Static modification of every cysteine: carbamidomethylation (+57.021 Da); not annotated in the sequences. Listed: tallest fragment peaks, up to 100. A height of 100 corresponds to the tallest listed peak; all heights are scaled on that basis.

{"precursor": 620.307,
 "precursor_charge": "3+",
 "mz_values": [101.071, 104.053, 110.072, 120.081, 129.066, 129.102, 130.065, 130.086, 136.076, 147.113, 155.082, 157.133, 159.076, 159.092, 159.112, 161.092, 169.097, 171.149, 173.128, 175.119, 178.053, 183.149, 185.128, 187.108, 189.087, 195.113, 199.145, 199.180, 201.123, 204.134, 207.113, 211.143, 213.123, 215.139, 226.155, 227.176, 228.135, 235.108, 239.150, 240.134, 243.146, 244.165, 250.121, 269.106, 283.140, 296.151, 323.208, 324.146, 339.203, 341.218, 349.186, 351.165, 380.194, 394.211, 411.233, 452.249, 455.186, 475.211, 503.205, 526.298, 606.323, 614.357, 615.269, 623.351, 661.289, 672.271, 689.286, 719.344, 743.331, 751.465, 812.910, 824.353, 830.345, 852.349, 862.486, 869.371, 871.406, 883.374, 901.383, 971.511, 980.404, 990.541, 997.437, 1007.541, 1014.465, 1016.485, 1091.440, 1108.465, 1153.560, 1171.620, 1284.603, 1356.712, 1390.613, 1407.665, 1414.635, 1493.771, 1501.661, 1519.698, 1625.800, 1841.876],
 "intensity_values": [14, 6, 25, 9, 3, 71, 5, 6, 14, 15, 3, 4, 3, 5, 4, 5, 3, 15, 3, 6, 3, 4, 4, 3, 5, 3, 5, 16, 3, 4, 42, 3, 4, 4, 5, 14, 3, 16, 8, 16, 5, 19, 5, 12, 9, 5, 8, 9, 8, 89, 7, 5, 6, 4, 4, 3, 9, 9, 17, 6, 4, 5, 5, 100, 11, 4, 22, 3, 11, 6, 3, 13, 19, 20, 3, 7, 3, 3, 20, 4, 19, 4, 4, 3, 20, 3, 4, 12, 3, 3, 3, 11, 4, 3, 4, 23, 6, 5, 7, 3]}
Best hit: SFMHWYQQKPGQPPK (0.99)
Elemental formula: C87H123N23O21S
Calculated mass: 1857.8985 Da
Intensity explained: 67%
Cleavages seen: 12 of 14
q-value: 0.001
Precursor neutral mass: 1857.899 Da
Specificity: one end was not made by the enzyme
Ions assigned:
  147.113 y1
  244.165 y2
  341.218 y3
  526.298 y5
  623.351 y6
  1356.712 y11
  1493.771 y12
  812.910 y13 2+
  235.108 b2
  503.205 b4
  689.286 b5
  852.349 b6
  980.404 b7
  1108.465 b8
  129.102 y1-H2O
  130.086 y1-NH3
  226.155 y2-H2O
  323.208 y3-H2O
  452.249 y4-NH3
  606.323 y6-NH3
  990.541 y9-NH3
  1091.440 b8-NH3
  1501.661 b12-NH3
  207.113 a2
  475.211 a4
  661.289 a5
  824.353 a6
  155.082 int(PG)
  195.113 int(PP)
  269.106 int(MH)
  283.140 int(PGQ)
  296.151 int(HW-CO)
  324.146 int(HW)
  380.194 int(PGQP)
  411.233 int(QKPG)
  455.186 int(MHW)
  615.269 int(HWYQ)
  101.071 imm. Q
  104.053 imm. M
  110.072 imm. H
  120.081 imm. F
  136.076 imm. Y
  159.092 imm. W

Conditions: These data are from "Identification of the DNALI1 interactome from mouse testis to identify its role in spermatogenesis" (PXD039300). Material from Mus musculus was analysed. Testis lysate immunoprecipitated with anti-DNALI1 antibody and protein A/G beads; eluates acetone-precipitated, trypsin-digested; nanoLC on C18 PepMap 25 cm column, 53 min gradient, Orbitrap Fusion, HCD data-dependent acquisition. The enzyme used for digestion was trypsin. Where isotope peaks gave a fragment's charge, it was converted to its singly charged m/z.